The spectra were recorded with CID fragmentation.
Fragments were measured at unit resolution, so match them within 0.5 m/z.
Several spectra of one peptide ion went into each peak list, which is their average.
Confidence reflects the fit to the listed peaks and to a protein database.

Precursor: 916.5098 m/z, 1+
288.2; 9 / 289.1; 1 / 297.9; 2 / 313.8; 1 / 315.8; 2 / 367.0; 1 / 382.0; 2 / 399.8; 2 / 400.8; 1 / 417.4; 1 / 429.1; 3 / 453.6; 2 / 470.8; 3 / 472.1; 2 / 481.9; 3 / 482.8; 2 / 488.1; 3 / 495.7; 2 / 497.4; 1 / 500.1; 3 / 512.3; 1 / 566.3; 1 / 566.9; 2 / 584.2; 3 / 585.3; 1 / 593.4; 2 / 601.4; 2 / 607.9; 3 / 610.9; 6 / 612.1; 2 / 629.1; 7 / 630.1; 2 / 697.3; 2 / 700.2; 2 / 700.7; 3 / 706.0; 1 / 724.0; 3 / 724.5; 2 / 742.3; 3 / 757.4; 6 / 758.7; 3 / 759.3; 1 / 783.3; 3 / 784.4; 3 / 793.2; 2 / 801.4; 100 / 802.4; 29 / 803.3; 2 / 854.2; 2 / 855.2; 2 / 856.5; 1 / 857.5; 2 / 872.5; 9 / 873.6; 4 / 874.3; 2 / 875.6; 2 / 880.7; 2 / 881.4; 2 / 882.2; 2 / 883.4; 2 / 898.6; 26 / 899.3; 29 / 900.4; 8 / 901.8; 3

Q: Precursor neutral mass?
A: 915.503 Da, where the mass equals 1 times (m/z − 1.00728).

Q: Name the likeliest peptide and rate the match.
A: DSLLAELR
Probability correct: 99%

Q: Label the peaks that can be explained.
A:
- 801.4: y7
- 802.4: y7 13C
- 899.3: p-NH3
- 898.6: p-H2O
- 288.2: y2 or a3

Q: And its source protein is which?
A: Ribose 1,5-bisphosphate phosphokinase PhnN (phnN, P16690), residues 17 to 24.

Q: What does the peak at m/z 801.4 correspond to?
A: You are looking at y7 at m/z 801.4, which corresponds to the last 7 residues (SLLAELR), charge 1+.

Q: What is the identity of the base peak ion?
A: m/z 801.4 = y7; the last 7 residues (SLLAELR), charge 1+.

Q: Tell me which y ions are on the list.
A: y7.